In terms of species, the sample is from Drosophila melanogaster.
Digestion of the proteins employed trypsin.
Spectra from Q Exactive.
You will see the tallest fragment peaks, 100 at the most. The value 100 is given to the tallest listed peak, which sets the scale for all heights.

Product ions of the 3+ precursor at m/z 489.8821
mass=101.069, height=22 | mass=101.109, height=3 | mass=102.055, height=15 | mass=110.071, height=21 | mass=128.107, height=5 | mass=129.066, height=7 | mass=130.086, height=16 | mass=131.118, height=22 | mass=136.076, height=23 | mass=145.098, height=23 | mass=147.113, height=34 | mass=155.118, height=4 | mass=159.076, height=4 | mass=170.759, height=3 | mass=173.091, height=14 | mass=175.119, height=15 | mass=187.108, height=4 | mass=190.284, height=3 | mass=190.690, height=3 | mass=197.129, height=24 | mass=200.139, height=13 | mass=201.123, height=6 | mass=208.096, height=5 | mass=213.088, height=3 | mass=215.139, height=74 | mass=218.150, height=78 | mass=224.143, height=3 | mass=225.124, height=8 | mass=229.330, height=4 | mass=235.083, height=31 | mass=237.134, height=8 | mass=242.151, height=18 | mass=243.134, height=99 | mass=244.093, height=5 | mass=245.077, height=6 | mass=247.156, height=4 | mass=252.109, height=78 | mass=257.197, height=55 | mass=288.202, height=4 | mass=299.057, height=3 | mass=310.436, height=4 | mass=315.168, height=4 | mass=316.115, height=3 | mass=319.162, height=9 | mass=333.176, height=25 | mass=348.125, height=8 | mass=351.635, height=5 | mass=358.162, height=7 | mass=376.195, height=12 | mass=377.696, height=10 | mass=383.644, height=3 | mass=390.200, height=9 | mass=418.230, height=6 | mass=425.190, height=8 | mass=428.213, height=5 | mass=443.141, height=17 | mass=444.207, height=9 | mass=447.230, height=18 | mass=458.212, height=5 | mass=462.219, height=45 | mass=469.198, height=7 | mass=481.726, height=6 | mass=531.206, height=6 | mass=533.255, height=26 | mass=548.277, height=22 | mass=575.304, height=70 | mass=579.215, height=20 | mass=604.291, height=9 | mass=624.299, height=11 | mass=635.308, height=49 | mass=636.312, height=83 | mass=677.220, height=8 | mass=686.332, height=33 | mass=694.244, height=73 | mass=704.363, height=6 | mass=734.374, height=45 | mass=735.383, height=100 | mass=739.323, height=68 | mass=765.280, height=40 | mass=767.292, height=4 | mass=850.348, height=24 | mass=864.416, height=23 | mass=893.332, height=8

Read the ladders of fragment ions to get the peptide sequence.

Precursor record: m/z 489.8821 | charge 3+ | neutral mass 1466.624 Da.

Reading from the C-terminal end, the y series starts at water plus a proton (19.018):
y1 147.113: +128.095 = K
y2 218.150: +71.037 = A
y3 333.176: +115.026 = D
y4 462.219: +129.043 = E
y5 575.304: +113.085 = L/I
Step from the last y ion to MH+: 892.33 = a stretch that the mass alone does not identify

b ions in order from the N-terminus, measured from a proton (1.007):
b2 252.109: +251.102 = a mass that would fit H + N
b(n) 579.215: +327.106 = a stretch that the mass alone does not identify
b(n) 694.244: +115.029 = D
b(n) 765.280: +71.036 = A
b(n) 893.332: +128.052 = Q

The steps fix <gap 251.102><gap 327.106>DAQLEDAK, where a mass stands for residues that they leave open. L stands for leucine or isoleucine, which have the same mass.

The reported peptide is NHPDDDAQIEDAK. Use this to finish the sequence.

251.102 = NH (calculated 251.102)
327.106 = PDD (calculated 327.107)
The peptide's calculated mass is 1466.627 Da.

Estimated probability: 99%
Ion assignments: 218.150 y2 | 252.109 b2 | 694.244 b6 | 575.304 y5 | 462.219 y4 | 765.280 b7 | 147.113 y1 | 686.332 y6-NH3 | 235.083 b2-NH3 | 333.176 y3 | 110.071 imm H | 579.215 b5 | 443.141 internal PDDD | 130.086 y1-NH3 | 102.055 imm E | 200.139 y2-H2O | 444.207 y4-H2O | 677.220 b6-NH3 | 893.332 b8 | 358.162 internal IED | 201.123 y2-NH3 | 428.213 internal DAQI | 315.168 y3-H2O | 316.115 internal EDA | 101.109 imm K
Likely interfering peptide: LEVSTASNR (2+), giving 175.119 y1 | 243.134 b2 | 376.195 y3 | 447.230 y4 | 548.277 y5 | 635.308 y6 | 734.374 y7